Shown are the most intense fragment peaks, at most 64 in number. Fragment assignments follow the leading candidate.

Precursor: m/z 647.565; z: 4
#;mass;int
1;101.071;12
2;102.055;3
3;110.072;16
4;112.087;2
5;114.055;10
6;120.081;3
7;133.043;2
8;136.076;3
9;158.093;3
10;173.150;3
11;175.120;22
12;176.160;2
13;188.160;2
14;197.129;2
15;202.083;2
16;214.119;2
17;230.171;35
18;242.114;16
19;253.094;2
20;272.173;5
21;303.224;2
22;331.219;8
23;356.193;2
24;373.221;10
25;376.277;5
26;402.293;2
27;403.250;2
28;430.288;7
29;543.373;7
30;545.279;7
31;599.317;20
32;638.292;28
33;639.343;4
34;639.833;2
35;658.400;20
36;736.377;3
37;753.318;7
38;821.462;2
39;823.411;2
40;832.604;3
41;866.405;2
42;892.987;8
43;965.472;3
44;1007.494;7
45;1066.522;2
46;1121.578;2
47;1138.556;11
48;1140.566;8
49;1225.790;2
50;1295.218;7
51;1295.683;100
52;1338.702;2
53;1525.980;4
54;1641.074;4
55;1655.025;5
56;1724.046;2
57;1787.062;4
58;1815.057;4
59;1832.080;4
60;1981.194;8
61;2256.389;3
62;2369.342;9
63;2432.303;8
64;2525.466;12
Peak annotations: y1 +R = 175.120, y3 +PT = 373.221, y5 +PE = 599.317, y6 +H = 736.377, y7 +S = 823.411, y9 +PS = 1007.494, b1 +(ac)-A = 114.055, b2 +Q = 242.114, y1-NH3 = 158.093, y3-NH3 = 356.193, a2 = 214.119, imm(Q) = 101.071, imm(E) = 102.055, imm(H) = 110.072, imm(R-NH3) = 112.087, imm(F) = 120.081, imm(C(cam)) = 133.043, whole tag = 230.171
Putative peptide: (ac)-AQISSNSGFK(tmt)EC(cam)PSSHPEPTR (90%)
Modified residues: acetylation on the N-terminus, a TMT 6/10/11-plex tag on K10 and carbamidomethylation on C12 | Molecular formula: C106[13C]4H172N31[15N]O38S | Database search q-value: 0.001 | Precursor neutral mass: 2586.231 Da

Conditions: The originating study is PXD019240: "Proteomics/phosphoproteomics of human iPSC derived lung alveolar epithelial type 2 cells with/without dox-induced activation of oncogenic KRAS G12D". The sample is from Homo sapiens. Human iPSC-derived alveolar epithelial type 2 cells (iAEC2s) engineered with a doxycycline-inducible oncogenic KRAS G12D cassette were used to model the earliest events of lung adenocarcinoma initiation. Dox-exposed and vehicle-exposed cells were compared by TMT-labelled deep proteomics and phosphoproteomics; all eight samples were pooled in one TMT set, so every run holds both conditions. The sample: strain: iPSC line with NKX2-1 GFP and SFTPC tdTomato reporters; material: iPSC-derived alveolar epithelial type 2 cells; genotype: doxycycline-inducible KRAS G12D in AAVS1; extract: whole proteome; tmt mix: doxycycline vs vehicle. The peptides come from proteins digested with trypsin. The mass spectrometer used for acquisition was Q Exactive HF-X. The software merged each recognised isotope cluster into one peak at charge 1.